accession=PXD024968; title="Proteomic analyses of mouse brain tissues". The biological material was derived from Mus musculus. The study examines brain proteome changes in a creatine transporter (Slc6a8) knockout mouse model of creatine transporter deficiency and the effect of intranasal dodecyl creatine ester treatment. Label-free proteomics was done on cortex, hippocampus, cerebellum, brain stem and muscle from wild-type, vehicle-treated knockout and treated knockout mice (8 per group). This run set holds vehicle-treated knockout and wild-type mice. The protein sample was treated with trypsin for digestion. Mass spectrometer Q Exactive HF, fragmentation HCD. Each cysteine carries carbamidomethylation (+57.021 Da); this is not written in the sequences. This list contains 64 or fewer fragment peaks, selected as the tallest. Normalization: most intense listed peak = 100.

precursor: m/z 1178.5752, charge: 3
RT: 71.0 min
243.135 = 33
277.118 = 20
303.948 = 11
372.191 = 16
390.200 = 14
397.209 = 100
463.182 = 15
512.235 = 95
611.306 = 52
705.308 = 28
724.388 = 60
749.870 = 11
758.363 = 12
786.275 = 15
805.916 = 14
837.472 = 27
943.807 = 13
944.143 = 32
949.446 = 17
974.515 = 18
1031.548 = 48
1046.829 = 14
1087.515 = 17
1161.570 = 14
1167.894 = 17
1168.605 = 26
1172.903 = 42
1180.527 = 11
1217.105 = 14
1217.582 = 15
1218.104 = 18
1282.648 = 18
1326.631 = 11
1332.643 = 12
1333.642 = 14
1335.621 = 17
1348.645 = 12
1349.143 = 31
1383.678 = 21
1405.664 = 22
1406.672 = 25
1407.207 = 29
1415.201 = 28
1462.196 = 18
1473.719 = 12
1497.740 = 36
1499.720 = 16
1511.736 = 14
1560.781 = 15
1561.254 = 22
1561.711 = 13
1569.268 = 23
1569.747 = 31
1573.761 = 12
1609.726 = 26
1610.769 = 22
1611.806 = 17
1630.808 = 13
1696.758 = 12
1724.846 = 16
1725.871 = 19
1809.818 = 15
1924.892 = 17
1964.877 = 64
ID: ELFEADPERFNNFSLNLNTNHGHILVDYSK
Assignment confidence: confident, 99%
Elemental formula: C158H233N43O50; Mass error: +0.7 ppm; Matched intensity: 63%; Bond coverage: 19 of 29; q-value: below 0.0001; Neutral mass: 3532.704 Da; Residues whose order the peaks leave open: E1-L2, E4-D6, P7-R9, F10-F13, Y28-K30
Matched peaks: 397.209: y3 | 512.235: y4 | 724.388: y6 | 611.306: y5 | 1031.548: y9 | 1172.903: precursor-NH3+++ | 1497.740: y13 | 243.135: b2 | 1349.143: b23++ | 1415.201: y24++ | 705.308: b6 | 837.472: y7 | 1609.726: b13 | 1168.605: y10 | 1406.672: y24-NH3++ | 1569.268: b27++ | 1405.664: b24++ | 1383.678: y12 | 277.118: FE internal | 974.515: y8 | 1282.648: y11 | 1462.196: b25++ | 1087.515: b9 | 1499.720: y26-NH3++ | 372.191: b3-H2O | 1724.846: y15 | 1809.818: b15 | 463.182: FEAD internal | 805.916: y14++ | 390.200: b3 | 1511.736: b26++ | 1696.758: b14